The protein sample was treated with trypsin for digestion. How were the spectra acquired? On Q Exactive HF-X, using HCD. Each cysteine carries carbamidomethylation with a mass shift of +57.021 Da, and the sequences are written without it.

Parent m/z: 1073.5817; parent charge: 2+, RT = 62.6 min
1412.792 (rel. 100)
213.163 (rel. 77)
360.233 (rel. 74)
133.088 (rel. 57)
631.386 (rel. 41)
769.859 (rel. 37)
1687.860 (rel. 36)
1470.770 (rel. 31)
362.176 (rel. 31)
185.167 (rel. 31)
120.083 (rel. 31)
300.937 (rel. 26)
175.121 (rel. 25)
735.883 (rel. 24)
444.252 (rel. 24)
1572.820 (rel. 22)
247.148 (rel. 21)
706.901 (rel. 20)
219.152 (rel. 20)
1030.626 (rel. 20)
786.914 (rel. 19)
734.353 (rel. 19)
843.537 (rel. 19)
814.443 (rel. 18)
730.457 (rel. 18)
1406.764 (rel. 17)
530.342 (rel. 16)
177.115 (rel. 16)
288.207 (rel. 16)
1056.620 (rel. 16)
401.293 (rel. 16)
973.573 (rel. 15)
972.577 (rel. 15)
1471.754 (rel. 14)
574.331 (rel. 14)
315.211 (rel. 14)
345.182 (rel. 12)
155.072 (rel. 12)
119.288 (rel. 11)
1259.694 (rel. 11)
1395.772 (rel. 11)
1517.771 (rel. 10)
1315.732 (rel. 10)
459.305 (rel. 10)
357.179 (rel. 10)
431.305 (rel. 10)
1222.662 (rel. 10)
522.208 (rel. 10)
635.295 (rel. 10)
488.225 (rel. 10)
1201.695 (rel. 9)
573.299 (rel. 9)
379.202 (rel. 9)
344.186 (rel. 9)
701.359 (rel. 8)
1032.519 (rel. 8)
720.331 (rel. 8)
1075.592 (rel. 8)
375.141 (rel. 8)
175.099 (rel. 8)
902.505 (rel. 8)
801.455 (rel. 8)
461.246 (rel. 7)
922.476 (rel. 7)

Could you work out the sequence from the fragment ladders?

The precursor has m/z 1073.5817 and charge 2+, which gives a neutral mass of 2145.149 Da.

The y-ion series, read from the C-terminus, with a start of 19.018 (water plus a proton):
y1 175.121: +156.103 = R
y2 288.207: +113.086 = L/I
y3 401.293: +113.086 = L/I
y4 530.342: +129.049 = E
y5 631.386: +101.044 = T
y6 730.457: +99.071 = V
y7 843.537: +113.080 = L/I
y8 972.577: +129.040 = E
y10 1201.695: +229.118 = a mass that would fit Q + T
y11 1315.732: +114.037 = N
y12 1412.792: +97.060 = P
y13 1572.820: +160.028 = C(+57.02)
y14 1687.860: +115.040 = D
Remainder from the last y ion to MH+: 458.30 = residues not identified by this step

We read the b series from the N-terminus, starting from a proton (1.007):
b2 213.163: +212.156 = a mass that would fit L/I + V
b3 360.233: +147.070 = F
b4 459.305: +99.072 = V
b5 574.331: +115.026 = D

Result: <212.156>FVDCPN<229.118>ELVTELLR, incomplete where a mass is shown. Read L as L or I.

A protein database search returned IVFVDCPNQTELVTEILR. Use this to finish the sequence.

212.156 Da is IV, whose residues add up to 212.152.
229.118 Da is QT, whose residues add up to 229.106.
Calculated mass 2145.114 Da; observed 2145.149 Da.

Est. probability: 99%
Marked peaks: imm F = 120.08; y1 = 175.12; a2 = 185.17; b2 = 213.16; VF-CO internal = 219.15; VF internal = 247.15; y2 = 288.21; TEL internal = 344.19; b3 = 360.23; FVD internal = 362.18; VDC internal = 375.14; y3 = 401.29; a4 = 431.31; b4 = 459.31; VFVD internal = 461.25; FVDC internal = 522.21; y4 = 530.34; b5 = 574.33; y5 = 631.39; y12^2 = 706.90; y6 = 730.46; y13^2 = 786.91; y7 = 843.54; y8 = 972.58; y8 iso1 = 973.57; y10 = 1201.70; y11 = 1315.73; y12-NH3 = 1395.77; y12 = 1412.79; y13 = 1572.82; y14 = 1687.86